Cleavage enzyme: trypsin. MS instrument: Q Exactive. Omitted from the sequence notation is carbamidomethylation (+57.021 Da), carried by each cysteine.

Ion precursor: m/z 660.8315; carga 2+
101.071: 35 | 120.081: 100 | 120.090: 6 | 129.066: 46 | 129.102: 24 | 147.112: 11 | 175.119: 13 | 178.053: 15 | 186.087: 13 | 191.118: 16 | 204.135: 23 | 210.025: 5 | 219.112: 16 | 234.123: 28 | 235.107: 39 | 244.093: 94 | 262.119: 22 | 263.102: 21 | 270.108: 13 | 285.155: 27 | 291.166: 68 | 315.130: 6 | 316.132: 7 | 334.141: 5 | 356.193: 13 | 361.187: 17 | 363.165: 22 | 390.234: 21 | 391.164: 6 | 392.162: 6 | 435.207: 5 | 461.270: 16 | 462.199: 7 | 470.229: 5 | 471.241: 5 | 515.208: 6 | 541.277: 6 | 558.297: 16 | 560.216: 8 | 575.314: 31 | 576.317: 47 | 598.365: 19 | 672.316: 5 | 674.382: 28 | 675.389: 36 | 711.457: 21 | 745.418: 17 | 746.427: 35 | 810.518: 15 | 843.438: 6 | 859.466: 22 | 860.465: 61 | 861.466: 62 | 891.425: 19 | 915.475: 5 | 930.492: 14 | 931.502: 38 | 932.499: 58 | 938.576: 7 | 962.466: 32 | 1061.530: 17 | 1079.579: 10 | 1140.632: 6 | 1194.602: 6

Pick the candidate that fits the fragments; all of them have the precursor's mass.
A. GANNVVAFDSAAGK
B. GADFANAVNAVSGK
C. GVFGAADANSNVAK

B

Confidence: firm
Peak identities: {"120.081": "imm(F)", "244.093": "b3", "291.166": "y3", "129.066": "b2", "101.071": "a2", "575.314": "y6", "674.382": "y7", "285.155": "internal-NAV", "129.102": "y1-H2O", "204.135": "y2", "363.165": "a4", "859.466": "y9", "390.234": "y4", "745.418": "y8", "461.270": "y5", "930.492": "y10", "356.193": "internal-ANAV", "147.112": "y1", "462.199": "b5", "391.164": "b4", "334.141": "internal-ADF"}
Looks chimeric with: NFVAGFEPNTAR/2 at m/z 661.83, with y1 175.119, b2 262.119, b3 361.187, y5 558.297, y8 891.425, y9 962.466, y10 1061.530